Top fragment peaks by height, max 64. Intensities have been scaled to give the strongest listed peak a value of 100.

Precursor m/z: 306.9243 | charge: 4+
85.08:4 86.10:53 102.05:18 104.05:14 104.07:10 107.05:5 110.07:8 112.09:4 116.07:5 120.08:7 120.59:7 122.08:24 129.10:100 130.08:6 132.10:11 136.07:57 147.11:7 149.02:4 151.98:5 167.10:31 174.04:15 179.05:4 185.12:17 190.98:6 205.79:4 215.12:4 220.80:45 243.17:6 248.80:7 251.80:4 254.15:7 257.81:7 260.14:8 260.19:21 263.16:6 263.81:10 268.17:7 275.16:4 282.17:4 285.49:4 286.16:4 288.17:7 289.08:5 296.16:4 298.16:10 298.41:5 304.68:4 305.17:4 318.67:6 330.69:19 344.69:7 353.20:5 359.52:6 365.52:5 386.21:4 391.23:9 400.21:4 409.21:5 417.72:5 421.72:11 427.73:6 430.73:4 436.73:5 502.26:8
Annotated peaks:
m/z 86.10: imm. L/I
m/z 102.05: imm. E
m/z 104.05: imm. M
m/z 112.09: imm. R-NH3
m/z 132.10: y1
m/z 136.07: imm. Y
m/z 243.17: y2-NH3
m/z 260.19: y2
m/z 263.16: b4-NH3(2+)
m/z 268.17: b2-NH3
m/z 344.69: b5-NH3(2+)
m/z 353.20: b5(2+)
m/z 391.23: y3
m/z 409.21: b6-NH3(2+)
m/z 417.72: b6(2+)
m/z 502.26: y4-H2O
Sequences that fit:
* KRKEYEMKL (secure, 99%)
Modifications: none | Formula: C54H93N15O15S | Share of listed intensity explained: 33% | Bond coverage: 4 of 8 | Protein's organism: Homo sapiens | Observed mass: 1223.668 Da

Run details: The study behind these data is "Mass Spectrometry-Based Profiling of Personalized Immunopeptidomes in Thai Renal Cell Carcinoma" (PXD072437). The sample was prepared from Homo sapiens. Sample conditions: material: kidney tumour tissue; clinical group: renal cell carcinoma; extract: HLA class I immunopeptides (W6/32 immunoprecipitation); fraction: 1. No protease was used to prepare these peptides. Measured on Q Exactive HF.